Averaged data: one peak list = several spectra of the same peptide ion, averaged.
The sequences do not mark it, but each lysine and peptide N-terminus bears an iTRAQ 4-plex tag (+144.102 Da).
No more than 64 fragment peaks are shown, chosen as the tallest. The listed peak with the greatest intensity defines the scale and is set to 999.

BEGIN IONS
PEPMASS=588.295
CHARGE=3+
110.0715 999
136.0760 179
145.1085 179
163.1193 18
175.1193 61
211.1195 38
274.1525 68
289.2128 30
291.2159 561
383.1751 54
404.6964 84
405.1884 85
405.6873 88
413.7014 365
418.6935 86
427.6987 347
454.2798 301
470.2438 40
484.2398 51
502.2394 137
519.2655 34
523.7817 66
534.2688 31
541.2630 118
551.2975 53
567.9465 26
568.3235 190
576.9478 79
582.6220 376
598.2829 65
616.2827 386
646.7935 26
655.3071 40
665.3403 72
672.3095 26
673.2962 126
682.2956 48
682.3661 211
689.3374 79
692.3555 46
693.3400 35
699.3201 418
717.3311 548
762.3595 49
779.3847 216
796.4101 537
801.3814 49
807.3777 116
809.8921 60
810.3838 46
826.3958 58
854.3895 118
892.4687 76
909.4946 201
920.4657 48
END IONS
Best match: ENNNTHINNNYK
Est. probability: 99%
Runners-up: n/a
Calculated mass: 1761.8638 Da; Intensity explained: 80%; Backbone bonds with an ion: 10 of 11; Residues the ladder does not order: none
Fragment annotation: 110.0715 [imm H], 136.0760 [imm Y], 145.1085 [tag ion], 274.1525 [b(1)+], 291.2159 [y(1)+], 418.6935 [b(6)-H2O++], 427.6987 [b(6)++], 454.2798 [y(2)+], 484.2398 [b(7)++], 502.2394 [b(3)+], 523.7817 [y(7)++], 541.2630 [b(8)++], 551.2975 [y(3)-NH3+], 568.3235 [y(3)+], 582.6220 [precursor-NH3+++], 598.2829 [b(9)++], 616.2827 [b(4)+], 646.7935 [b(10)-NH3++], 655.3071 [b(10)++], 665.3403 [y(4)-NH3+], 682.3661 [y(4)+], 689.3374 [a(5)+], 699.3201 [b(5)-H2O+], 717.3311 [b(5)+], 779.3847 [y(5)-NH3+], 796.4101 [y(5)+], 826.3958 [a(6)+], 854.3895 [b(6)+], 892.4687 [y(6)-NH3+], 909.4946 [y(6)+]

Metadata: Species sampled: Plasmodium falciparum. Fragmentation mode: HCD.